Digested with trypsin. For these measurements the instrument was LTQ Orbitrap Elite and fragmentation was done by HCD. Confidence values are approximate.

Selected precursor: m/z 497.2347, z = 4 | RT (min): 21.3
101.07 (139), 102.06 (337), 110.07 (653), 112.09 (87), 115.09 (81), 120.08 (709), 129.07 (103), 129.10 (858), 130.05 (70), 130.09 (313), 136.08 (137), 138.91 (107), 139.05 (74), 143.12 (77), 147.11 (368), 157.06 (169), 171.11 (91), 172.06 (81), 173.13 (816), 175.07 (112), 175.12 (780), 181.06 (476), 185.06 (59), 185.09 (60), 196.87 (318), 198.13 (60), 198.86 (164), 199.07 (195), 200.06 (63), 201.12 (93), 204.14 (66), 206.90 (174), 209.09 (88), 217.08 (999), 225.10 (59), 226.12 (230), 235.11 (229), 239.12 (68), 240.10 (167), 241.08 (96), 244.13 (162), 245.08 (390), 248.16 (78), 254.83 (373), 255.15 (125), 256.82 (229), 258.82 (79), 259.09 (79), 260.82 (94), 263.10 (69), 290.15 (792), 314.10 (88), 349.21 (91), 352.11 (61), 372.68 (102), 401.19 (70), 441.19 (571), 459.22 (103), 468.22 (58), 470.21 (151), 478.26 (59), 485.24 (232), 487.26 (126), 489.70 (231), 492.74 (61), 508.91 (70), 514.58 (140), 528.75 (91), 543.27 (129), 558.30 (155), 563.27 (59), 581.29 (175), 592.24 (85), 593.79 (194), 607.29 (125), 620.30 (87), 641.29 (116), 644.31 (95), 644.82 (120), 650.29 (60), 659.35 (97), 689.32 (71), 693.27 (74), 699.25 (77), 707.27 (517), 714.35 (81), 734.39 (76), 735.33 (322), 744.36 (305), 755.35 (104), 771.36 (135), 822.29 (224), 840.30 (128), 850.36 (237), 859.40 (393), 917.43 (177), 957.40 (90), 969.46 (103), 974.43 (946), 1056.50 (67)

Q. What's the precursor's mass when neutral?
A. 1984.910 Da, found by subtracting 1.00728 from the m/z and multiplying the difference by 4.

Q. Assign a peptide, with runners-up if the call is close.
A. DESIDKQNSPQHEETTK
P(correct): 99%

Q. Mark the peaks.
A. 217.08 is a2, 129.10 is y1-H2O, 110.07 is imm. H, 245.08 is b2, 147.11 is y1, 102.06 is imm. E, 130.09 is y1-NH3, 744.36 is y6, 485.24 is y8^2, 581.29 is y15^3, 514.58 is y13^3, 101.07 is imm. Q, 771.36 is y13^2, 607.29 is y5, 641.29 is y11-NH3^2, 969.46 is y8, 372.68 is y6^2, 349.21 is y3, 528.75 is y9^2, 314.10 is b3-H2O, 248.16 is y2, 1056.50 is y9, 478.26 is y4

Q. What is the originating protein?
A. Copper transport protein CTR1 (CTR1, Q59NP1), residues 157 to 173.